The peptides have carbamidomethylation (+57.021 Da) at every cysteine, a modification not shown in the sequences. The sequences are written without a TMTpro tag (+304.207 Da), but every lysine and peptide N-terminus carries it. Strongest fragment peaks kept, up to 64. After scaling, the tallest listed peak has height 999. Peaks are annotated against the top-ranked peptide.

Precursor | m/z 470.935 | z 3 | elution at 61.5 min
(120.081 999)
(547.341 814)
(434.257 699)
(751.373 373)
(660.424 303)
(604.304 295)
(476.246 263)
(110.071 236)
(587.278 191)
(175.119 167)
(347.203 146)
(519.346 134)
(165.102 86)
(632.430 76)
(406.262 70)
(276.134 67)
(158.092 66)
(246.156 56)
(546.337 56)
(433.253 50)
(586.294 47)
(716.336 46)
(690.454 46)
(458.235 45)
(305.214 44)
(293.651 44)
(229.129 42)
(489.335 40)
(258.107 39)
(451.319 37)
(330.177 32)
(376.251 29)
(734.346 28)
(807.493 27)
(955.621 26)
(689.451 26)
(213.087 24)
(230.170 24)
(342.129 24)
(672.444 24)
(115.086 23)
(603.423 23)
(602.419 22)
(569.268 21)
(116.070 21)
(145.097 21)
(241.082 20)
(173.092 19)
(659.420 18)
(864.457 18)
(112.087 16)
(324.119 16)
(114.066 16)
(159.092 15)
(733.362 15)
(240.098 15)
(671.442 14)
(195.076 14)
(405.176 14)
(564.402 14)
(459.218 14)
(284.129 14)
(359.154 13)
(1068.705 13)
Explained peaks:
  175.119 y1 +R
  246.156 y2 +A
  347.203 y3 +T
  476.246 y4 +E
  604.304 y5 +Q
  751.373 y6 +F
  864.457 y7 +I
  434.257 b1 +E
  547.341 b2 +L
  660.424 b3 +I
  807.493 b4 +F
  158.092 y1-NH3
  229.129 y2-NH3
  330.177 y3-NH3
  165.102 y3-H2O^2+
  458.235 y4-H2O
  459.218 y4-NH3
  586.294 y5-H2O
  587.278 y5-NH3
  293.651 y5-H2O^2+
  733.362 y6-H2O
  734.346 y6-NH3
  406.262 a1
  519.346 a2
  632.430 a3
  145.097 int TA-CO
  173.092 int TA
  240.098 int QE-H2O
  258.107 int QE
  276.134 int FQ
  359.154 int QET
  405.176 int FQE
  112.087 immonium R-NH3
  120.081 immonium F
  305.214 intact tag
Best match: ELIFQETAR (prob. 0.99)
Mods: only the fixed ones; Formula: C57[13C]7H104N14[15N]2O19; Calculated monoisotopic mass: 1409.7839 Da; Cleavages seen: 8 of 8; Taxon: Rattus norvegicus; Stretches of unproven order: none

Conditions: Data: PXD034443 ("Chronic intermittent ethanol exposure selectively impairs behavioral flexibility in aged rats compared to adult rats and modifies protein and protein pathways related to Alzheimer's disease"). Biological source: Rattus norvegicus. Sample details: material: hippocampus; time: young adult (8 weeks old at start); tmt mix: ethanol gavage and water gavage rats; fraction: 24. The proteins were cleaved with trypsin. Acquisition was done on Q Exactive HF.